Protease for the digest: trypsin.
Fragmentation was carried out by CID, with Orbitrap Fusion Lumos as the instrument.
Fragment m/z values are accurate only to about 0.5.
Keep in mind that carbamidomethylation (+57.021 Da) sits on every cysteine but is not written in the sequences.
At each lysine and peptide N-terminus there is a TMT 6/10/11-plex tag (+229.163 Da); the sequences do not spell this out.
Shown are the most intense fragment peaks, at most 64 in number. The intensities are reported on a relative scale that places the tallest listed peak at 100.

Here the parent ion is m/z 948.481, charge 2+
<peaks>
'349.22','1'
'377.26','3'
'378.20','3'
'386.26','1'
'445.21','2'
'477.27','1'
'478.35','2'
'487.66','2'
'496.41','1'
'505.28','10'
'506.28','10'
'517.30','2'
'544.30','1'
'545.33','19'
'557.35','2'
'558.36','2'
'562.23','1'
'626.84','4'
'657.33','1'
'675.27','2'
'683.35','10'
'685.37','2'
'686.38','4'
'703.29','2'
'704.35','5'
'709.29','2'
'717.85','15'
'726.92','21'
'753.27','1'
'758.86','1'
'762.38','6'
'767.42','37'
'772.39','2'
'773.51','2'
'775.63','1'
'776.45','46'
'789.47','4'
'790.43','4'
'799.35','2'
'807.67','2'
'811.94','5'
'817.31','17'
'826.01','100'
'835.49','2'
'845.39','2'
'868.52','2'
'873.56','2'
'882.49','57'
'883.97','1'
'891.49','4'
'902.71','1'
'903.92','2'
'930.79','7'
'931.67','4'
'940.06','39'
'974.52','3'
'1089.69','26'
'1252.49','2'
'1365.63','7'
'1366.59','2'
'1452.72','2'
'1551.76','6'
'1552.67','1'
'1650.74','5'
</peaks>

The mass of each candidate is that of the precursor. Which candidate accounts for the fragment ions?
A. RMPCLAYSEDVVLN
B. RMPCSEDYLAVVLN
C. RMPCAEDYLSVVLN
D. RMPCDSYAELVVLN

Candidate C, RMPCAEDYLSVVLN. Matched b and y ions stand at 10 for A, 9 for B, 18 for C and 11 for D.

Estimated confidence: firm, 99%
Peak assignments: 545.33 -> b7^2; 626.84 -> b8^2; 683.35 -> b9^2; 717.85 -> b10-H2O^2; 726.92 -> b10^2; 767.42 -> b11-H2O^2; 776.45 -> b11^2; 789.47 -> y7-H2O; 790.43 -> y7-NH3; 807.67 -> y7; 817.31 -> a5; 826.01 -> b12^2; 882.49 -> b13^2; 974.52 -> b6; 1089.69 -> b7; 1365.63 -> b9; 1366.59 -> b9 isotope; 1452.72 -> b10; 1551.76 -> b11; 1552.67 -> b11 isotope; 1650.74 -> b12